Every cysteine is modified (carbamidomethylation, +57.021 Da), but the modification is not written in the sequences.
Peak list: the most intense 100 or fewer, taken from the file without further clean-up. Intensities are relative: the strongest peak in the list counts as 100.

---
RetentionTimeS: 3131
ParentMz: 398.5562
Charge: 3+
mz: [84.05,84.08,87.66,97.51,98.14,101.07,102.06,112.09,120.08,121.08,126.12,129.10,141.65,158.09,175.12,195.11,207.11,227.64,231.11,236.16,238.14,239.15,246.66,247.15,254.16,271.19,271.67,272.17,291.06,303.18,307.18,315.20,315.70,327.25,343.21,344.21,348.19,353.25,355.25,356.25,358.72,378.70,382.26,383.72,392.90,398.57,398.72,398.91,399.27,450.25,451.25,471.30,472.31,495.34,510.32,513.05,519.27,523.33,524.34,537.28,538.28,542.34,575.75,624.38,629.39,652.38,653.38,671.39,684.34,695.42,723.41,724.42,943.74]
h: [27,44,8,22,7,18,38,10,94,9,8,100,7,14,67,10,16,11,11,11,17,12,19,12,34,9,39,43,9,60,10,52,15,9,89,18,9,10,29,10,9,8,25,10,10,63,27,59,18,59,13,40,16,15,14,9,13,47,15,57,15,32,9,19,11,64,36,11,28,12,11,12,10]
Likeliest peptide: RPKQFSFGAR
How sure: near certain
Alternative assignments: none found
Chemical formula: C54H84N18O13 | Monoisotopic mass: 1192.6465 Da | Precursor mass error: +0.2 ppm | Observed mass: 1192.647 Da | Residues whose order the peaks leave open: G8-A9
Peaks accounted for:
84.05,immonium Q-NH3
84.08,immonium K-NH3
101.07,immonium Q
112.09,immonium R-NH3
120.08,immonium F
121.08,immonium F isotope
158.09,y(1)-NH3
175.12,y(1)
246.66,b(4)-H2O 2+
247.15,b(4)-NH3 2+
254.16,b(2)
303.18,y(3)
382.26,b(3)
450.25,y(4)
451.25,y(4) isotope
510.32,b(4)
519.27,y(9) 2+
537.28,y(5)
538.28,y(5) isotope
684.34,y(6)

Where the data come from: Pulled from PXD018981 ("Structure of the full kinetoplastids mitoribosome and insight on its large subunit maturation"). The study's record names Leishmania tarentolae and Trypanosoma cruzi cruzi. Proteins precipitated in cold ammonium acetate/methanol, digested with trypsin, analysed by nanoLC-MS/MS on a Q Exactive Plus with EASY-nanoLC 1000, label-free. Digest: trypsin.